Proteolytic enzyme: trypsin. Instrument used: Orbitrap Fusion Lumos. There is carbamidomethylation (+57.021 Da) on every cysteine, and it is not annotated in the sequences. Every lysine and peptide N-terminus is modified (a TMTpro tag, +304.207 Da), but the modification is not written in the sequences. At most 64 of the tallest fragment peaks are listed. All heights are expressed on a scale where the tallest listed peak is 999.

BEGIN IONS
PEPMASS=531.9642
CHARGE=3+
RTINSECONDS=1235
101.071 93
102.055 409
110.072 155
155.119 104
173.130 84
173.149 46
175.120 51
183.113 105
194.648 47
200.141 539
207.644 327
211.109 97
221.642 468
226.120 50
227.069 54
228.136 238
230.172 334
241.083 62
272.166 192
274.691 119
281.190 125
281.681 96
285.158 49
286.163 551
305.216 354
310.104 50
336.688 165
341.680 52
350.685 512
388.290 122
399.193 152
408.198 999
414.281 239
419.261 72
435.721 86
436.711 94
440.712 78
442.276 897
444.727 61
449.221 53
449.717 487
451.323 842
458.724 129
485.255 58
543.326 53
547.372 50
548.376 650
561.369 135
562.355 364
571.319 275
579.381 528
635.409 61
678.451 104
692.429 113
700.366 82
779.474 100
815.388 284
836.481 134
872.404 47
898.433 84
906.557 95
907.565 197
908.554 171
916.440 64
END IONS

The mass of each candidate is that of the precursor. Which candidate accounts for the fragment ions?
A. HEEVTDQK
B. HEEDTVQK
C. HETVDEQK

Option B: HEEDTVQK.

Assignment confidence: 0.99
Matched peaks: 101.07 Q immonium, 102.06 E immonium, 110.07 H immonium, 200.14 int(VQ-CO), 221.64 b1++, 228.14 int(VQ), 281.68 y2-NH3++, 286.16 b2++, 305.22 intact tag, 341.68 b3-H2O++, 350.69 b3++, 399.19 b4-H2O++, 408.20 b4++, 414.28 a1, 442.28 b1, 449.72 b5-H2O++, 451.32 y1, 458.72 b5++, 543.33 a2, 561.37 y2-H2O, 562.36 y2-NH3, 571.32 b2, 579.38 y2, 678.45 y3, 700.37 b3, 815.39 b4, 898.43 b5-H2O, 916.44 b5